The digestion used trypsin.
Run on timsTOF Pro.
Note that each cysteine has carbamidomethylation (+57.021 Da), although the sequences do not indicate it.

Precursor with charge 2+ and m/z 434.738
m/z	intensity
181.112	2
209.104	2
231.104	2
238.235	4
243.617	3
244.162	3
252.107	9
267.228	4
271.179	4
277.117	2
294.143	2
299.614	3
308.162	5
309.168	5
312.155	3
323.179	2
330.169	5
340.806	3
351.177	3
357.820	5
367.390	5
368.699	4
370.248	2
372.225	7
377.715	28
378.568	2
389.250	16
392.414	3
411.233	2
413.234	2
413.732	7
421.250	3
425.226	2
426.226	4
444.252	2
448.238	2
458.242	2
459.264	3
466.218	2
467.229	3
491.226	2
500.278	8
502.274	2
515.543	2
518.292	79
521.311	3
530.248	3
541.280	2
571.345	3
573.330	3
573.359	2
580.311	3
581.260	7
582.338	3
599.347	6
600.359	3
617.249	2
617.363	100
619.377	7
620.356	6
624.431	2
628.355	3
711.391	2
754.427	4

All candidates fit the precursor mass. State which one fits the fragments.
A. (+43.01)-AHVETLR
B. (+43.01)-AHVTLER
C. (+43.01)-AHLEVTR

(+43.01)-AHVETLR, option A.

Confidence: 0.90
Marked peaks: 252.107 = b2 | 271.179 = y2-NH3 | 323.179 = a3 | 351.177 = b3 | 372.225 = y3-NH3 | 377.715 = y6++ | 389.250 = y3 | 426.226 = precursor-NH3++ | 500.278 = y4-H2O | 518.292 = y4 | 581.260 = b5 | 599.347 = y5-H2O | 617.363 = y5 | 754.427 = y6